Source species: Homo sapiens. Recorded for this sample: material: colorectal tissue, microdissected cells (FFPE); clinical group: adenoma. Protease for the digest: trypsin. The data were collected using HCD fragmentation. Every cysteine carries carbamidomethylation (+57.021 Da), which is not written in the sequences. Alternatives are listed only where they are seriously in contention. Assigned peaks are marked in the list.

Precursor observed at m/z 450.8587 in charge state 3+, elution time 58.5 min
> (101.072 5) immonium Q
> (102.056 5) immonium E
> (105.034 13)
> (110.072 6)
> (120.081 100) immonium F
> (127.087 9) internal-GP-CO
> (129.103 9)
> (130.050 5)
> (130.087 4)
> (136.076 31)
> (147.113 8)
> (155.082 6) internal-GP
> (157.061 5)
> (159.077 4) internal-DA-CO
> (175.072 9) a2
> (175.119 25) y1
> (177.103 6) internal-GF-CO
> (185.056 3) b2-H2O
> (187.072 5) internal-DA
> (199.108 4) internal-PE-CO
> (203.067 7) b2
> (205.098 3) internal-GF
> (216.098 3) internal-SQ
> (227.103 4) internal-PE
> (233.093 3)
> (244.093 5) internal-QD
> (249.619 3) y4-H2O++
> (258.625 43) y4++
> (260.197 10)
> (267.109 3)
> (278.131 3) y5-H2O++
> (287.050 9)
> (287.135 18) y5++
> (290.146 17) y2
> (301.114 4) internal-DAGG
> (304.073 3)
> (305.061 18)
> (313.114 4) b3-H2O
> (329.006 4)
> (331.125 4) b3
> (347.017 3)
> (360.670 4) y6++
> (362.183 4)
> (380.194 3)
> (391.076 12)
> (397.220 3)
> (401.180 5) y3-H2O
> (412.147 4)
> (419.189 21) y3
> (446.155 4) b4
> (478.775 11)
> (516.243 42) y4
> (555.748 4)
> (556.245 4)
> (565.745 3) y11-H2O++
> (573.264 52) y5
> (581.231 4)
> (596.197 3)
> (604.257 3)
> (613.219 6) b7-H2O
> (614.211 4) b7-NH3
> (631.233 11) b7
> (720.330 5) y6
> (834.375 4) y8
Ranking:
#1 DSQDAGGFGPEDR | 99%
PTMs: none; Chemical formula: C54H79N17O24; Precursor mass error: +4.4 ppm; Explained intensity: 71%; Backbone bonds with an ion: 10 of 12; Measured neutral mass: 1349.554 Da